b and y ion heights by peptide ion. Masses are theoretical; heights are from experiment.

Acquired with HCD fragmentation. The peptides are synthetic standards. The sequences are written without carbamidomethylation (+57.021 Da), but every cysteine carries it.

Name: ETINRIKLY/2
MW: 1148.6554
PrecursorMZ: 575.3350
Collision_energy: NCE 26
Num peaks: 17
182.0812 100 y_1
231.0975 70 b_2
295.1652 340 y_2
423.2602 100 y_3
428.2560 80 b_7^2
460.2898 80 y_7^2
484.7980 999 b_8^2
510.8137 100 y_8^2
536.3442 30 y_4
614.3256 60 b_5
692.4454 30 y_5
727.4097 130 b_6
806.4883 120 y_6
855.5047 490 b_7
919.5724 130 y_7
968.5887 40 b_8
1020.6201 10 y_8

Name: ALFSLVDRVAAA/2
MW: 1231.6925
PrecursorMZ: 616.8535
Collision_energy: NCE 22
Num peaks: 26
161.0921 569 y_2
185.1284 280 b_2
232.1292 220 y_3
331.1976 50 y_4
332.1969 200 b_3
407.7427 20 y_8^2
419.2289 150 b_4
451.7584 140 b_8^2
487.2987 240 y_5
501.2926 380 b_9^2
524.7929 529 y_10^2
532.3130 210 b_5
536.8111 999 b_10^2
572.3297 839 b_11^2
581.3350 30 y_11^2
602.3256 420 y_6
631.3813 120 b_6
701.3940 949 y_7
746.4083 20 b_7
814.4781 280 y_8
901.5101 569 y_9
902.5094 410 b_8
1001.5778 559 b_9
1048.5786 390 y_10
1072.6150 909 b_10
1143.6521 30 b_11

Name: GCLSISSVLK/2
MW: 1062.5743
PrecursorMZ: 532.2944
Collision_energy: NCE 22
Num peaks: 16
147.1128 60 y_1
218.0594 869 b_2
260.1969 50 y_2
331.1435 310 b_3
359.2653 10 y_3
418.1755 100 b_4
423.7684 50 y_8^2
446.2973 70 y_4
503.7837 80 y_9^2
531.2595 30 b_5
533.3293 280 y_5
618.2916 20 b_6
646.4134 230 y_6
733.4454 999 y_7
846.5295 839 y_8
917.4761 10 b_9

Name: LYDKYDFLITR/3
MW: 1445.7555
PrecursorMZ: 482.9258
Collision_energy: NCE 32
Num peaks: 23
175.1190 230 y_1
195.1290 10 y_3^2
276.1666 410 y_2
277.1547 60 b_2
389.2507 999 y_3
392.1816 40 b_3
399.6871 10 b_6^2
502.3347 480 y_4
520.2766 50 b_4
528.2979 260 y_8^2
585.8113 190 y_9^2
586.3054 140 b_9^2
649.4032 430 y_5
667.3430 270 y_10^2
683.3399 30 b_5
764.4301 569 y_6
798.3668 150 b_6
927.4935 899 y_7
945.4352 210 b_7
1055.5884 70 y_8
1058.5193 40 b_8
1170.6154 30 y_9
1171.6034 30 b_9

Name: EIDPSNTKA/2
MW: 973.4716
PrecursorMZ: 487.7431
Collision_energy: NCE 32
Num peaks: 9
218.1499 120 y_2
243.1339 40 b_2
309.1663 559 y_6^2
319.1976 120 y_3
366.6798 70 y_7^2
433.2405 80 y_4
520.2725 260 y_5
617.3253 999 y_6
732.3522 320 y_7

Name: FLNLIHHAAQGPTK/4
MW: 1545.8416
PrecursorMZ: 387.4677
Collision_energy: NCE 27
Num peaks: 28
147.1128 350 y_1
173.1103 200 y_3^2
201.6210 120 y_4^2
248.1605 250 y_2
261.1598 360 b_2
292.5011 90 b_7^3
339.8591 70 b_9^3
345.2133 450 y_3
375.2027 470 b_3
382.5453 30 b_10^3
402.2347 999 y_4
405.2169 340 y_8^2
429.5703 30 y_12^3
438.2480 390 b_7^2
467.2650 110 y_13^3
473.7463 819 y_9^2
488.2867 120 b_4
509.2851 360 b_9^2
530.2933 519 y_5
586.8304 360 y_11^2
601.3304 120 y_6
601.8251 80 b_11^2
643.8518 400 y_12^2
672.3675 300 y_7
738.4297 60 b_6
809.4265 390 y_8
875.4886 60 b_7
946.4854 70 y_9

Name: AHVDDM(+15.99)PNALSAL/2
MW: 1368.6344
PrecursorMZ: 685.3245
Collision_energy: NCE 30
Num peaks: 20
132.1019 140 y_1
203.1390 230 y_2
209.1033 120 b_2
290.1711 110 y_3
308.1717 60 b_3
403.2551 30 y_4
423.1987 30 b_4
448.6820 470 b_8^2
484.2005 999 b_9^2
538.2256 50 b_5
540.7426 60 b_10^2
584.2586 100 b_11^2
619.7772 20 b_12^2
685.2610 350 b_6
685.3879 430 y_7
896.3567 120 b_8
967.3938 400 b_9
1080.4779 170 b_10
1167.5099 50 b_11
1238.5470 30 b_12